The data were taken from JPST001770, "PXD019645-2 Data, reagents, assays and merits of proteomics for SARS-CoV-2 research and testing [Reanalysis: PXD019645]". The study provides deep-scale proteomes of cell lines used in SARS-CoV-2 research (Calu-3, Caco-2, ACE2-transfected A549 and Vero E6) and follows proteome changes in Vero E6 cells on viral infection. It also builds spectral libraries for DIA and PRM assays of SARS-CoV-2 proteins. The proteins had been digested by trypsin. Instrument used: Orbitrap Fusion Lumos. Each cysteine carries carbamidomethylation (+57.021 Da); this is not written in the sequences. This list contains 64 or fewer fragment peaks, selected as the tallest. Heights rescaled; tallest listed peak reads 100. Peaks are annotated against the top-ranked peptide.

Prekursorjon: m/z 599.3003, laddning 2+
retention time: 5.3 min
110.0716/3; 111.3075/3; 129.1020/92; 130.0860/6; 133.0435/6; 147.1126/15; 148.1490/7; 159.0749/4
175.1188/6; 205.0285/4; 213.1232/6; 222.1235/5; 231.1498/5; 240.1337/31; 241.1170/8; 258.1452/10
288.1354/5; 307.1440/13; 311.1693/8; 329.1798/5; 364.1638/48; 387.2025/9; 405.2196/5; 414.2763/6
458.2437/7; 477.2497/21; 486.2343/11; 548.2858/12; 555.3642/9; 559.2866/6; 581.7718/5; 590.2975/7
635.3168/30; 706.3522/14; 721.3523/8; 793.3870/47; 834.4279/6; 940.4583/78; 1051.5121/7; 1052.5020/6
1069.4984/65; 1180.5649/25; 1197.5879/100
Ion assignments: y1 +K (147.1126) | y2 +C (307.1440) | y3 +G (364.1638) | y4 +I (477.2497) | y5 +A (548.2858) | y6 +S (635.3168) | y7 +A (706.3522) | y8 +S (793.3870) | y9 +F (940.4583) | y10 +E (1069.4984) | b2 +KE (258.1452) | b7 (721.3523) | b8 +I (834.4279) | y1-H2O (129.1020) | y1-NH3 (130.0860) | b2-H2O (240.1337) | b2-NH3 (241.1170) | b3-H2O (387.2025) | prec-H2O++ (590.2975) | prec (1197.5879) | int SA (159.0749) | int SAIG (329.1798) | immonium C(cam) (133.0435)
Best candidate: KEFSASAIGCK
Probability correct: 0.99
Modified residues: only the fixed ones
Matched intensity: 82%
Observed mass: 1196.586 Da
Order not shown by the fragments: none